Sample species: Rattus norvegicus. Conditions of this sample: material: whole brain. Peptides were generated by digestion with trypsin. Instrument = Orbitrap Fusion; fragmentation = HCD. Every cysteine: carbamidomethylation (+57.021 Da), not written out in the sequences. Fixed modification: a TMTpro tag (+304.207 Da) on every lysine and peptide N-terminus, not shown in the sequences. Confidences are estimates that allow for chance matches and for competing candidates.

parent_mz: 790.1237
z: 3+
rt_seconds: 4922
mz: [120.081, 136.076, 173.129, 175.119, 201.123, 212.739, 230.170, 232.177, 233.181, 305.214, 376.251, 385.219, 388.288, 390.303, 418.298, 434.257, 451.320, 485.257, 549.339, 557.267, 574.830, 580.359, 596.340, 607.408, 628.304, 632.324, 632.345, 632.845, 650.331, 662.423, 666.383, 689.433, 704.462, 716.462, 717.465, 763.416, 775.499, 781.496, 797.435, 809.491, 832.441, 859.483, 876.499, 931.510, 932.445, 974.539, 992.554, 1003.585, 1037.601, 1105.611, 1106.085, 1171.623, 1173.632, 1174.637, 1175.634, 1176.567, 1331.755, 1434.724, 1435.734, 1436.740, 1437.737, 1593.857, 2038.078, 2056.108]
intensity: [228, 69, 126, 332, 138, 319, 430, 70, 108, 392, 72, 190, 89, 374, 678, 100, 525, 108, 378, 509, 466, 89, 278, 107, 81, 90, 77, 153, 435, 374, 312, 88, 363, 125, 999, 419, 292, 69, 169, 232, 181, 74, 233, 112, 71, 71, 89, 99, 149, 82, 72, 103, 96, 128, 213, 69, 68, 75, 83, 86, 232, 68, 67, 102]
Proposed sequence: IMLFIDGDRIDAPGVK
Match probability: 0.99
Other possibilities: -
Elemental formula: C95[13C]14H180N22[15N]4O29S | Calculated mass: 2367.3481 Da | Precursor error: +0.5 ppm | Cleavages seen: 10 of 15 | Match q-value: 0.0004 | Taxon: Rattus norvegicus | Precursor neutral mass: 2367.349 Da | Residues whose order the peaks leave open: I5-D6, G7-D8, R9-D11, G14-V15
Fragment ions: 418.298 -> b_1 | 451.320 -> y_1 | 305.214 -> tag ion | 549.339 -> b_2 | 390.303 -> a_1 | 662.423 -> b_3 | 704.462 -> y_4 | 666.383 -> y_10 2+ | 775.499 -> y_5 | 809.491 -> b_4 | 120.081 -> imm F | 385.219 -> int DRI | 797.435 -> b_11 2+ | 1037.601 -> b_6 | 607.408 -> y_3 | 580.359 -> y_8 2+ | 781.496 -> a_4 | 1593.857 -> b_11 | 1331.755 -> y_10